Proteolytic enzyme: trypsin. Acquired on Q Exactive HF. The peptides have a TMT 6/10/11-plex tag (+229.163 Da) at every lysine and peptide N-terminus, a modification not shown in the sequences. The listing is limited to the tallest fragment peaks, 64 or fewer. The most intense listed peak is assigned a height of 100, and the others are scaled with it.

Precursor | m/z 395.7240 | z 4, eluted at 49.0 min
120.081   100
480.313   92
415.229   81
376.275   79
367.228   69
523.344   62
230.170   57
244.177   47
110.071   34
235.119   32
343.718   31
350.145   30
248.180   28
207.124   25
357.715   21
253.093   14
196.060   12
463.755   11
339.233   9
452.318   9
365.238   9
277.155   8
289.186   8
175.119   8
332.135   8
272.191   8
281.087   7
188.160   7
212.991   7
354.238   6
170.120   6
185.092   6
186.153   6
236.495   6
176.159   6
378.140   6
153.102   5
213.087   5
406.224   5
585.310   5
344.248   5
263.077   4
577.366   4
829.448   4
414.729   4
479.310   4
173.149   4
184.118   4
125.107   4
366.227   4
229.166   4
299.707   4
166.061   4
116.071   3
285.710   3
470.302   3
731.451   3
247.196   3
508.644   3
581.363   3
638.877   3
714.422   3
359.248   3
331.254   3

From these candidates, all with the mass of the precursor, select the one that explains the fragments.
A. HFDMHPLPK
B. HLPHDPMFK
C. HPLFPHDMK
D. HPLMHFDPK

The answer is B, HLPHDPMFK. Matched b and y ions: 3 for A, 13 for B, 5 for C and 5 for D.

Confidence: confident, 99%
Labelled peaks: 110.071 is Imm-H | 120.081 is Imm-F | 184.118 is b1^2+ | 185.092 is internal-DP-CO | 207.124 is internal-PH-CO | 213.087 is internal-DP | 230.170 is cleaved tag | 235.119 is internal-PH | 253.093 is internal-HD | 277.155 is b5^3+ | 289.186 is b3^2+ | 339.233 is a1 | 350.145 is internal-PHD | 357.715 is b4^2+ | 359.248 is y1-NH3 | 367.228 is b1 | 376.275 is y1 | 406.224 is b5-H2O^2+ | 415.229 is b5^2+ | 452.318 is a2 | 463.755 is b6^2+ | 480.313 is b2 | 523.344 is y2 | 577.366 is b3 | 714.422 is b4 | 829.448 is b5